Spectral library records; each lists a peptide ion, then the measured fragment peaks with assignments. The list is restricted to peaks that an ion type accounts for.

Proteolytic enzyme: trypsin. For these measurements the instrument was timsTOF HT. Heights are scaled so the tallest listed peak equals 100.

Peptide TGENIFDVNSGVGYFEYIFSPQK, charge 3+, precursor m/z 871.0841
mz=372.225 int=28 (y3); mz=402.164 int=13 (b4); mz=440.182 int=15 (YFE internal); mz=459.255 int=100 (y4); mz=515.247 int=70 (b5); mz=579.801 int=23 (y9 2+); mz=606.329 int=71 (y5); mz=645.289 int=28 (b6-NH3);
mz=661.326 int=15 (y10 2+); mz=662.319 int=20 (b6); mz=719.406 int=40 (y6); mz=777.336 int=37 (b7); mz=876.410 int=49 (b8); mz=882.479 int=68 (y7); mz=990.460 int=17 (b9); mz=1011.514 int=67 (y8);
mz=1116.504 int=46 (b11-H2O); mz=1134.510 int=38 (b11); mz=1140.573 int=20 (y9-H2O); mz=1158.587 int=38 (y9); mz=1233.573 int=22 (b12); mz=1234.578 int=30 (b12 13C); mz=1290.592 int=32 (b13); mz=1378.674 int=25 (y11);
mz=1453.674 int=16 (b14); mz=1729.774 int=15 (b16); mz=2005.914 int=18 (b18)
Confidence: 99%

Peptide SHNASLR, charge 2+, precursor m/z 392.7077
mz=225.099 int=3 (b2); mz=252.110 int=1 (HN internal); mz=288.205 int=2 (y2); mz=339.138 int=1 (b3); mz=358.209 int=3 (y3-NH3); mz=375.237 int=4 (y3); mz=383.703 int=3 (precursor-H2O 2+); mz=410.177 int=2 (b4);
mz=429.245 int=1 (y4-NH3); mz=446.272 int=19 (y4); mz=479.204 int=2 (b5-H2O); mz=543.289 int=10 (y5-NH3); mz=560.315 int=100 (y5); mz=680.345 int=3 (y6-NH3); mz=697.373 int=25 (y6); mz=784.404 int=14 (precursor)
Confidence: 99%